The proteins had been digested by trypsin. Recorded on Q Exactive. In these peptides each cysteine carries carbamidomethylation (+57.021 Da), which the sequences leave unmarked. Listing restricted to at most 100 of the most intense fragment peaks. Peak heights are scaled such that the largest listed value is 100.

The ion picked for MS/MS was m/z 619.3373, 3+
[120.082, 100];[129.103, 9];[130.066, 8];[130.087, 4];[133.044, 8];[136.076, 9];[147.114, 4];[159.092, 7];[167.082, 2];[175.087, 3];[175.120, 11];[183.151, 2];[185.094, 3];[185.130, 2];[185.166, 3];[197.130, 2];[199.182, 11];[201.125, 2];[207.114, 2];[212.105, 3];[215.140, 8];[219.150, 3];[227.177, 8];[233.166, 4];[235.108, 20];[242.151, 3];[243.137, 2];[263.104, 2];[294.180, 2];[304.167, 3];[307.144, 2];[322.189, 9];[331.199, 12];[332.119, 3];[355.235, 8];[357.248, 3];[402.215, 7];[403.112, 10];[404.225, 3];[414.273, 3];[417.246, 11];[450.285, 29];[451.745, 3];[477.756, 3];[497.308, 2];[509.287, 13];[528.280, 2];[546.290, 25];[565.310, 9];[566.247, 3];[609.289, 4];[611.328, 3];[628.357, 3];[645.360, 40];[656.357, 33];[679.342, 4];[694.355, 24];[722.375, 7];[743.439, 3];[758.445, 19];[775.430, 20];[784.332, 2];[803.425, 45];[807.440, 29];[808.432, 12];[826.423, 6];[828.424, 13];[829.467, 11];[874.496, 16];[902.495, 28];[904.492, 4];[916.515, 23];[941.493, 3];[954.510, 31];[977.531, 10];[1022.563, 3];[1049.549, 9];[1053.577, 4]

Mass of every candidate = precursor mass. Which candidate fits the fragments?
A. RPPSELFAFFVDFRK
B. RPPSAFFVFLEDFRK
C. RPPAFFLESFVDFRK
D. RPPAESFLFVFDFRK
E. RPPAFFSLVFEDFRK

Answer: B

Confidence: 0.99
Interpreted peaks:
Imm-F: 120.082
y1-H2O+: 129.103
y1-NH3+: 130.087
y1+: 147.114
internal PS-H2O: 167.082
internal PS: 185.094
internal LE-CO: 215.140
internal DF-CO: 235.108
internal LE: 243.137
internal DF: 263.104
b7++: 402.215
y6++: 404.225
y3+: 450.285
b8++: 451.745
y7++: 477.756
b5+: 509.287
y4+: 565.310
a6+: 628.357
b6+: 656.357
y5+: 694.355
a7+: 775.430
b7+: 803.425
y6+: 807.440
a8+: 874.496
b8+: 902.495
y7+: 954.510
b9+: 1049.549
y8+: 1053.577